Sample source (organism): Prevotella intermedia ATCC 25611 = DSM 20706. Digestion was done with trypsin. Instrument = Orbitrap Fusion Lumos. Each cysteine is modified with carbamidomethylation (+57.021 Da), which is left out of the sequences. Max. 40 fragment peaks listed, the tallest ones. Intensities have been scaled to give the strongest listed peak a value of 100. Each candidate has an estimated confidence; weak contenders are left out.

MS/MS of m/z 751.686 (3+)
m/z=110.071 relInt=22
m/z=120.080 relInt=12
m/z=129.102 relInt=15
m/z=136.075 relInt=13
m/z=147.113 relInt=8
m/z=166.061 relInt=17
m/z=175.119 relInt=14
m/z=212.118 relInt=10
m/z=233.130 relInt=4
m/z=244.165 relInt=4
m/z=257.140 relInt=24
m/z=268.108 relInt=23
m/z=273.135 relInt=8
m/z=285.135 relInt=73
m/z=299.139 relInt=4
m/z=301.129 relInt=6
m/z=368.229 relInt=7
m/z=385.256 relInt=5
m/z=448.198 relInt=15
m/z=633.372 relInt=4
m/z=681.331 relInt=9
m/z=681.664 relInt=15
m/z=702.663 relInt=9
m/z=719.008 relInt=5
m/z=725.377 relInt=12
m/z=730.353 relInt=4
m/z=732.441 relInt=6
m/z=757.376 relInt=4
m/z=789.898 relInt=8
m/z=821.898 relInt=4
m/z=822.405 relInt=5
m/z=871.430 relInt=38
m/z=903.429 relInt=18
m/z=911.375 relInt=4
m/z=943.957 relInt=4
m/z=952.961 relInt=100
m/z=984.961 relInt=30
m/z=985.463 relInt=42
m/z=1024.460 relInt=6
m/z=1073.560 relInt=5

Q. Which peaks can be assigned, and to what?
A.
| m/z | ion |
|---|---|
| 175.119 | y1+ +R |
| 385.256 | y3+ +PI |
| 633.372 | y5+ +TF |
| 732.441 | y6+ +V |
| 757.376 | y12++ |
| 821.898 | y13++ +E |
| 903.429 | y14++ +Y |
| 984.961 | y15++ +Y |
| 702.663 | y16+++ +H |
| 285.135 | b2+ +FH |
| 448.198 | b3+ +Y |
| 368.229 | y3-NH3+ |
| 1073.560 | y9-CH4SO+ |
| 725.377 | y12-CH4SO++ |
| 789.898 | y13-CH4SO++ |
| 871.430 | y14-CH4SO++ |
| 952.961 | y15-CH4SO++ |
| 257.140 | a2+ |
| 730.353 | p-CH4SO+++ |
| 273.135 | int HY-CO |
| 301.129 | int HY |
| 110.071 | imm H |
| 120.080 | imm F |
| 136.075 | imm Y |
| 822.405 | y13++ 13C |
| 985.463 | y15++ 13C |

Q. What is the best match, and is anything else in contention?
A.
1) FHYYEGYRM[Oxidation]EEVTFPIR | very strong, 99%